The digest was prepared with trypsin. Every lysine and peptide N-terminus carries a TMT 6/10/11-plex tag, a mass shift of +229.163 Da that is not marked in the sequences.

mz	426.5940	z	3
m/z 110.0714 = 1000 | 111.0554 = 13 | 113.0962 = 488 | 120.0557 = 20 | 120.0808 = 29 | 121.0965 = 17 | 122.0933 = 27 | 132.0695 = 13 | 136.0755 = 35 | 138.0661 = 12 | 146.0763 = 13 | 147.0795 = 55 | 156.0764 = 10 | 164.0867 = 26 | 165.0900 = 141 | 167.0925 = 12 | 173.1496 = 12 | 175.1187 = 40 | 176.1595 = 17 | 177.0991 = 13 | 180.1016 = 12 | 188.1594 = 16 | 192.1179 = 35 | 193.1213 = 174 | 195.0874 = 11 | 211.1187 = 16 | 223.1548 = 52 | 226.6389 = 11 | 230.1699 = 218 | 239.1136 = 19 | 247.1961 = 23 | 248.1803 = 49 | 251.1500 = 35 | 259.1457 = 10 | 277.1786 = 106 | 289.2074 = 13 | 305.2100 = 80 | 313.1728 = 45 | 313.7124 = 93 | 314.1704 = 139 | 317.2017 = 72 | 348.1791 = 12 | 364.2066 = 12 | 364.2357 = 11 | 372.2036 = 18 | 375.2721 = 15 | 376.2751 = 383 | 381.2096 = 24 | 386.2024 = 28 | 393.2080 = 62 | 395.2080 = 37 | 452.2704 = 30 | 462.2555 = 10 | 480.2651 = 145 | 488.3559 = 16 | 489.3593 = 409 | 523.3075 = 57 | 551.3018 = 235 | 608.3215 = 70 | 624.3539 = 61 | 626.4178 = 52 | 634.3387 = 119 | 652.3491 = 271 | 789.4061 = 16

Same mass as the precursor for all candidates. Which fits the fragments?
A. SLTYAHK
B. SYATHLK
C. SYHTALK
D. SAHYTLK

Choose B, SYATHLK.

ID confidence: near certain, 98%
Interpreted peaks:
* 110.0714 = imm. H
* 136.0755 = imm. Y
* 211.1187 = TH-CO internal
* 223.1548 = HL-CO internal
* 230.1699 = tag ion
* 239.1136 = TH internal
* 251.1500 = HL internal
* 289.2074 = a1
* 313.7124 = y3++
* 317.2017 = b1
* 364.2357 = y4++
* 376.2751 = y1
* 386.2024 = b5-H2O++
* 395.2080 = b5++
* 452.2704 = a2
* 462.2555 = b2-H2O
* 480.2651 = b2
* 489.3593 = y2
* 523.3075 = a3
* 551.3018 = b3
* 624.3539 = a4
* 626.4178 = y3
* 634.3387 = b4-H2O
* 652.3491 = b4
* 789.4061 = b5